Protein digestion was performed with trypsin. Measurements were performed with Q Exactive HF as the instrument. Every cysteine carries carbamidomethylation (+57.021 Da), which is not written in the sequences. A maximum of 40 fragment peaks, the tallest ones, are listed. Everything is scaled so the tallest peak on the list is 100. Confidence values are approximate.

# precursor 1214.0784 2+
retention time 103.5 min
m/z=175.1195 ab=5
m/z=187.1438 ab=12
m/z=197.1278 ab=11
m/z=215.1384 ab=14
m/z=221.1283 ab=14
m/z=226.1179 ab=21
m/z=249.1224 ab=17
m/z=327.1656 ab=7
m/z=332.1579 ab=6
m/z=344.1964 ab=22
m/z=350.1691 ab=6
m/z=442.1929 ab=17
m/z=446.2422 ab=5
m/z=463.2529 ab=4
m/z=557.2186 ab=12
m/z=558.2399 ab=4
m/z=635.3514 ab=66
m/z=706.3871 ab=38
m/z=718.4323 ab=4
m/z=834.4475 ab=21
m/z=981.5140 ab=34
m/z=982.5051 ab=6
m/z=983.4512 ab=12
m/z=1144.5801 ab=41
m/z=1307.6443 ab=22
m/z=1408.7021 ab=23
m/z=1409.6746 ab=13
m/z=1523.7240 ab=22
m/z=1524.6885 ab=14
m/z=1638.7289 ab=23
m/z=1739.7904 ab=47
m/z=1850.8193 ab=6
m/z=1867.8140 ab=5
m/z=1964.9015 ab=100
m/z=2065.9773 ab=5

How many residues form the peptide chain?
Peptide length = 20 residues.

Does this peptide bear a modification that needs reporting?
No modifications to list.

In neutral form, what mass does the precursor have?
Neutral mass = 2 × (m/z − 1.00728) = 2426.142 Da.

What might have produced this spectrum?
1. ITFTPQTDDTYYFQAPYSLR (confidence 0.99)

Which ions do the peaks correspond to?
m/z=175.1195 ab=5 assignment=y1
m/z=187.1438 ab=12 assignment=a2
m/z=197.1278 ab=11 assignment=b2-H2O
m/z=215.1384 ab=14 assignment=b2
m/z=221.1283 ab=14 assignment=internal-TF-CO
m/z=226.1179 ab=21 assignment=internal-PQ
m/z=249.1224 ab=17 assignment=internal-TF
m/z=327.1656 ab=7 assignment=internal-TPQ
m/z=332.1579 ab=6 assignment=internal-APY
m/z=344.1964 ab=22 assignment=b3-H2O
m/z=350.1691 ab=6 assignment=internal-TFT
m/z=442.1929 ab=17 assignment=internal-PQTD
m/z=446.2422 ab=5 assignment=none
m/z=463.2529 ab=4 assignment=b4
m/z=557.2186 ab=12 assignment=internal-PQTDD
m/z=558.2399 ab=4 assignment=none
m/z=635.3514 ab=66 assignment=y5
m/z=706.3871 ab=38 assignment=y6
m/z=718.4323 ab=4 assignment=none
m/z=834.4475 ab=21 assignment=y7
m/z=981.5140 ab=34 assignment=y8
m/z=982.5051 ab=6 assignment=none
m/z=983.4512 ab=12 assignment=none
m/z=1144.5801 ab=41 assignment=y9
m/z=1307.6443 ab=22 assignment=y10
m/z=1408.7021 ab=23 assignment=y11
m/z=1409.6746 ab=13 assignment=none
m/z=1523.7240 ab=22 assignment=y12
m/z=1524.6885 ab=14 assignment=none
m/z=1638.7289 ab=23 assignment=y13
m/z=1739.7904 ab=47 assignment=y14
m/z=1850.8193 ab=6 assignment=y15-NH3
m/z=1867.8140 ab=5 assignment=none
m/z=1964.9015 ab=100 assignment=y16
m/z=2065.9773 ab=5 assignment=y17

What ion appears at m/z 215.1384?
m/z 215.1384 is assigned as b2, that is, the first 2 residues (IT), charge 1+.

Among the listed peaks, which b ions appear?
b2 and b4.

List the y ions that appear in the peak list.
y1, y5, y6, y7, y8, y9, y10, y11, y12, y13, y14, y16 and y17.

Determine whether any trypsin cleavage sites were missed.
Zero missed sites.